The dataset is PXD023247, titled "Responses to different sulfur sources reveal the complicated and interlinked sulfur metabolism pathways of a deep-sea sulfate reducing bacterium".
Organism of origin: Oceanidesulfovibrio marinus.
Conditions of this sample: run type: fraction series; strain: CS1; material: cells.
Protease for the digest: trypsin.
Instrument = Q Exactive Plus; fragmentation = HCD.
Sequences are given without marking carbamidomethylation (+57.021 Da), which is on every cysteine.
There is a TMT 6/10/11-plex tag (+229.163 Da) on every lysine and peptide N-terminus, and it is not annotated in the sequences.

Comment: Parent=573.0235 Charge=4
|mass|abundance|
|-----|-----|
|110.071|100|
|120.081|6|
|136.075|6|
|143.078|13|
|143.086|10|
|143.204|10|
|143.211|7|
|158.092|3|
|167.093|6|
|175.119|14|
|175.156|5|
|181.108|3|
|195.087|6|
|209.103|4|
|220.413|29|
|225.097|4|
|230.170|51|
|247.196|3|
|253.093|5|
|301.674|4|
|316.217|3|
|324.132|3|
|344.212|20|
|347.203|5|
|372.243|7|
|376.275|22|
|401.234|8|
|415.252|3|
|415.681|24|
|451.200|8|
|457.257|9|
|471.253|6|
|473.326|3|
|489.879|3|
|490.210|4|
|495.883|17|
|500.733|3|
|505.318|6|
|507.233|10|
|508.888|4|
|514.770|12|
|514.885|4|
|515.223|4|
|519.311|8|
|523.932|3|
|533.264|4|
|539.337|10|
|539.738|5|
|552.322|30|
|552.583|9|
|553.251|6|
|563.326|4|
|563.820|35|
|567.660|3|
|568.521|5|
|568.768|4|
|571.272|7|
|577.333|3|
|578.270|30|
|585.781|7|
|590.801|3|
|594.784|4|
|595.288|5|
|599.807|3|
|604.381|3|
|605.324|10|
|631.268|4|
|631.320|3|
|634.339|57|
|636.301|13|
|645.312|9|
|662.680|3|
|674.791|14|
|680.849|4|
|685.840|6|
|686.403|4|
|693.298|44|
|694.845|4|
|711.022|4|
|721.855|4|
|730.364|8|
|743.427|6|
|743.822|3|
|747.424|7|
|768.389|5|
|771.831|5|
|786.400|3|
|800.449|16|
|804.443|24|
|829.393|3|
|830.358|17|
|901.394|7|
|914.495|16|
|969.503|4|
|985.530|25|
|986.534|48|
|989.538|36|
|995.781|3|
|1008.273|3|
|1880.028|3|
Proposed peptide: AAFDLGHSCTVAHDACATR (0.99)
Modified residues: only the fixed ones | Chemical formula: C92[13C]4H150N29[15N]O31S2 | Precursor error: +0.9 ppm | Intensity explained: 56% | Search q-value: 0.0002 | Measured neutral mass: 2288.065 Da | Order taken from the database: A1-A2, A17-T18
Fragment matches: 175.119 -> y1 | 347.203 -> y3 | 507.233 -> y4 | 578.270 -> y5 | 693.298 -> y6 | 830.358 -> y7 | 415.681 -> y7(2+) | 901.394 -> y8 | 451.200 -> y8(2+) | 500.733 -> y9(2+) | 631.268 -> y11(2+) | 674.791 -> y12(2+) | 495.883 -> y13(3+) | 771.831 -> y14(2+) | 514.885 -> y14(3+) | 552.583 -> y15(3+) | 372.243 -> b2 | 519.311 -> b3 | 634.339 -> b4 | 747.424 -> b5 | 804.443 -> b6 | 471.253 -> b7(2+) | 514.770 -> b8(2+) | 594.784 -> b9(2+) | 645.312 -> b10(2+) | 694.845 -> b11(2+) | 730.364 -> b12(2+) | 571.272 -> b14(3+) | 158.092 -> y1-NH3 | 490.210 -> y4-NH3 | 585.781 -> b9-H2O(2+) | 636.301 -> b10-H2O(2+) | 685.840 -> b11-H2O(2+) | 568.521 -> precursor-H2O(4+) | 568.768 -> precursor-NH3(4+) | 167.093 -> int(GH-CO) | 181.108 -> int(AH-CO) | 195.087 -> int(GH) | 209.103 -> int(AH) | 225.097 -> int(HS) | 253.093 -> int(HD) | 324.132 -> int(AHD) | 110.071 -> imm(H) | 120.081 -> imm(F) | 230.170 -> tag ion | 515.223 -> y14(3+) M+1 | 595.288 -> b9(2+) M+1